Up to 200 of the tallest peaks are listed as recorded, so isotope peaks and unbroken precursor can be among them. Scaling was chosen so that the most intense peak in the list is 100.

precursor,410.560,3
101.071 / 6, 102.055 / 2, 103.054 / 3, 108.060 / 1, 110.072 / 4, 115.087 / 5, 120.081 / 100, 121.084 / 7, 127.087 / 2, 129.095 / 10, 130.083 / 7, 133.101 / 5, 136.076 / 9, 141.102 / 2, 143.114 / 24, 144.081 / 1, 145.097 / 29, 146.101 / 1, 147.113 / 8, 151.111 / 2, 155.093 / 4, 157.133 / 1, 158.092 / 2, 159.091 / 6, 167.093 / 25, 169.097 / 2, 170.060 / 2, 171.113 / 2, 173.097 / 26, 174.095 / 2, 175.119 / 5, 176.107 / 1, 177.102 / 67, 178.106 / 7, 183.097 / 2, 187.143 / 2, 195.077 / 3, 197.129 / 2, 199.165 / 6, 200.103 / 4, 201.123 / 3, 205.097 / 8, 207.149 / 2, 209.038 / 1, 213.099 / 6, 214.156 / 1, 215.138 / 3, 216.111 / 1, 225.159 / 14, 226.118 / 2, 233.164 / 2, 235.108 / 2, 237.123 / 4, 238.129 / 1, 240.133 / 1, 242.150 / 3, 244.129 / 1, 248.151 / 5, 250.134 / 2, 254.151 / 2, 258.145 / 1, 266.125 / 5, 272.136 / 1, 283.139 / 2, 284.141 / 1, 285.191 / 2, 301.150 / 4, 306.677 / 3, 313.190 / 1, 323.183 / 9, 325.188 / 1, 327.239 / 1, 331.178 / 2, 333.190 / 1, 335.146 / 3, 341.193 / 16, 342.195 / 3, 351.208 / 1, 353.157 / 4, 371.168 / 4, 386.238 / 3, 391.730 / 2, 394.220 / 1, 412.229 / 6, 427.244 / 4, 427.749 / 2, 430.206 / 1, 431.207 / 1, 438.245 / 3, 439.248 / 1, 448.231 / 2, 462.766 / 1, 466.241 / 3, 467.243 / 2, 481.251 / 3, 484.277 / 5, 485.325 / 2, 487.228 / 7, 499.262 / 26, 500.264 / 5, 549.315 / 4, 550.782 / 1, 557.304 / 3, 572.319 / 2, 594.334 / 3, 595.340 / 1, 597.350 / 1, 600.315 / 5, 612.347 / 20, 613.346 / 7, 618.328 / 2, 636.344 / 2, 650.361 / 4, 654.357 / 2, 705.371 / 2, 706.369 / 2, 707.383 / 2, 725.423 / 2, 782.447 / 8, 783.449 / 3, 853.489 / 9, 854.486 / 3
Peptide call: GFTAAGILSAH(+57.02)K
Conf.: 90%
Mods: carbamidomethylation on H11
Monoisotopic mass: 1228.6564 Da
Neutral mass: 1228.658 Da
Order not shown by the fragments: G1-F2
Peaks accounted for: 110.072 = immonium H | 120.081 = immonium F | 121.084 = immonium F M+1 | 147.113 = y1 | 171.113 = internal GI | 177.102 = a2 | 178.106 = a2 M+1 | 200.103 = internal AAG | 201.123 = internal LS | 205.097 = b2 | 226.118 = internal TAA-H2O | 238.129 = internal AH(+57.02)-CO | 242.150 = internal AGI | 244.129 = internal TAA | 250.134 = y4 2+ | 266.125 = internal AH(+57.02) | 301.150 = internal TAAG | 306.677 = y5 2+ | 313.190 = internal AAGI | 323.183 = y2-H2O | 335.146 = internal SAH(+57.02)-H2O | 341.193 = y2 | 342.195 = y2 M+1 | 353.157 = internal SAH(+57.02) | 391.730 = y7 2+ | 394.220 = y3-H2O | 412.229 = y3 | 427.244 = y8 2+ | 427.749 = y8 2+ M+1 | 430.206 = b5-H2O | 462.766 = y9 2+ | 466.241 = internal LSAH(+57.02) | 467.243 = internal LSAH(+57.02) M+1 | 481.251 = y4-H2O | 487.228 = b6-H2O | 499.262 = y4 | 500.264 = y4 M+1 | 594.334 = y5-H2O | 595.340 = y5-H2O M+1 | 600.315 = b7-H2O | 612.347 = y5 | 613.346 = y5 M+1 | 618.328 = b7 | 725.423 = y6 | 782.447 = y7 | 783.449 = y7 M+1 | 853.489 = y8 | 854.486 = y8 M+1

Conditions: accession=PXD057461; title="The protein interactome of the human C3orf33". Biological source: Homo sapiens. Experimental condition: strain: U2OS; material: cells; genotype: stable expression of 3xFlag-tagged C3orf33; treatment: anti-Flag affinity purification; medium: DMEM high glucose with 10% FBS; extract: anti-Flag bead eluate (3xFlag peptide competition). Proteolytic enzyme: trypsin. Measurements were performed with Q Exactive as the instrument.